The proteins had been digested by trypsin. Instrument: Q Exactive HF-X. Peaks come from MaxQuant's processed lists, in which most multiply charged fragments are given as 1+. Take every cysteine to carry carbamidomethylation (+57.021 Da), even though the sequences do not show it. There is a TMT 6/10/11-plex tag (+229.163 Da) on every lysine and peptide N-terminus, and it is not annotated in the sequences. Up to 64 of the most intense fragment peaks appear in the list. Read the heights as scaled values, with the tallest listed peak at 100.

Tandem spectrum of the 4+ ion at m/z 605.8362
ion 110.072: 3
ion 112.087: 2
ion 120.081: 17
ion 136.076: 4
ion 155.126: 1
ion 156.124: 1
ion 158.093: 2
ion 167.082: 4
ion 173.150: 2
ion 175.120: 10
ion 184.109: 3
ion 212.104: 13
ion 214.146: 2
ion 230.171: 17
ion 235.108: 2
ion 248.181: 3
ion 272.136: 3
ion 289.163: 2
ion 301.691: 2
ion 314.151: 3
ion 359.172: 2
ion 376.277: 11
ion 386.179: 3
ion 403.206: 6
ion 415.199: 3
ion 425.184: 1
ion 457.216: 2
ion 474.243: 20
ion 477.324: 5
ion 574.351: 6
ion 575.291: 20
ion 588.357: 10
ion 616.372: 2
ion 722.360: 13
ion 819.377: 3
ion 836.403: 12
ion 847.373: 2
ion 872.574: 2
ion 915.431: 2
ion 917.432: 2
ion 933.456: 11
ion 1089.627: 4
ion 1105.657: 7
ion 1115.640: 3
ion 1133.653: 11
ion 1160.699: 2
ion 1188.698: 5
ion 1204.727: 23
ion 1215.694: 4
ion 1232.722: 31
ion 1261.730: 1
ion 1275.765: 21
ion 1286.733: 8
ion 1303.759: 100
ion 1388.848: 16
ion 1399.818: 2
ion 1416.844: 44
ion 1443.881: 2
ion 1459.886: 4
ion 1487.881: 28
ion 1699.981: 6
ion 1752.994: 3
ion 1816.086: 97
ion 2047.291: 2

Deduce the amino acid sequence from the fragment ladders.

Neutral precursor mass: 2419.316 Da, from m/z 605.8362 at charge 4+.

y series, C-terminal end first, starting from the mass of water plus a proton (19.018):
y1 175.120: +156.102 = R
y2 289.163: +114.043 = N
y3 403.206: +114.043 = N
y4 474.243: +71.037 = A
y5 575.291: +101.048 = T
y6 722.360: +147.069 = F
y7 836.403: +114.043 = N
y8 933.456: +97.053 = P
Whole peptide (MH+) minus the last y ion: 1486.87 = a gap, not read here

b ladder as read from the N-terminus, with a proton (1.007) as the base:
b? 872.574: +871.567 = a gap, not read here
b? 1133.653: +261.079 = possibly C(+57.02) + T, or M(+15.99) + N (order not shown)
b? 1232.722: +99.069 = V
b? 1303.759: +71.037 = A
b? 1416.844: +113.085 = L/I
b? 1487.881: +71.037 = A

Result: [871.567][261.079]VALAPNFTANNR, incomplete where a mass is shown. Any L could be I.

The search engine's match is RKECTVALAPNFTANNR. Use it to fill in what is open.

[TMT6plex]-RK[TMT6plex]E accounts for the 871.567 gap (calc. 871.565).
C[Carbamidomethyl]T accounts for the 261.079 gap (calc. 261.078).
The peptide's calculated mass is 2419.316 Da.

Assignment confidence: 0.99
Ions assigned: imm(R-NH3) 112.09, imm(F) 120.08, y1-NH3 158.09, y1 175.12, internal PN-CO 184.11, internal PN 212.10, cleaved tag 230.17, y2-NH3 272.14, y2 289.16, internal PNF 359.17, y3-NH3 386.18, y3 403.21, y4-NH3 457.22, y4 474.24, y5 575.29, y6 722.36, y7-NH3 819.38, y7 836.40, b3 872.57, y8 933.46, a5 1105.66, b5-H2O 1115.64, b5 1133.65, a6 1204.73, b6-NH3 1215.69, b6 1232.72, a7 1275.77, b7-NH3 1286.73, b7 1303.76, a8 1388.85, b8-NH3 1399.82, b8 1416.84, a9 1459.89, b9 1487.88